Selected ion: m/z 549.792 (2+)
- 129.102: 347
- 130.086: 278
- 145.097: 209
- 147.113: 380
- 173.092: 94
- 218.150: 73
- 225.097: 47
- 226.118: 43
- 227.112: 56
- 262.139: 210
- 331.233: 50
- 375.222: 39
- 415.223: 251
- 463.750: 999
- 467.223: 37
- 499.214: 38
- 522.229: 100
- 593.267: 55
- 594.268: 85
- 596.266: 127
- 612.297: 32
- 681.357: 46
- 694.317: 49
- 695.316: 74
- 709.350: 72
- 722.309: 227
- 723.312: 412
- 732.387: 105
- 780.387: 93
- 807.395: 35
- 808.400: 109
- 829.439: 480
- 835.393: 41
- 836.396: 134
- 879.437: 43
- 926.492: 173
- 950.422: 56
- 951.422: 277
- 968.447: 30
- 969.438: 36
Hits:
- TAPPSNAELAK (confidence 0.99)
Modified residues: none
Calculated monoisotopic mass: 1097.5717 Da
Explained intensity: 61%
From protein: Chlorophyll a-b binding protein, chloroplastic (AXG93_3036s1330, A0A176WA68)
Species: Marchantia polymorpha
Measured neutral mass: 1097.569 Da
Residues the ladder does not order: T1-A2, S5-E8
Peak assignments: [(147.113, "y1+"), (218.150, "y2+"), (331.233, "y3+"), (732.387, "y7+"), (829.439, "y8+"), (415.223, "y8++"), (926.492, "y9+"), (463.750, "y9++"), (173.092, "b2+"), (129.102, "y1-H2O+"), (130.086, "y1-NH3+"), (145.097, "a2+"), (467.223, "int PPSNA"), (499.214, "int PSNAE"), (596.266, "int PPSNAE"), (612.297, "int PSNAEL")]
Apparently also in the isolation window: SRYDAELDK [z=2] - y2+ 262.139, y3+ 375.222, b4+ 522.229, b5+ 593.267, b6+ 722.309, b7+ 835.393, b8+ 950.422

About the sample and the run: Biological source: Marchantia polymorpha. The protein sample was treated with trypsin for digestion. Fragmentation: HCD; instrument: Orbitrap Exploris 480.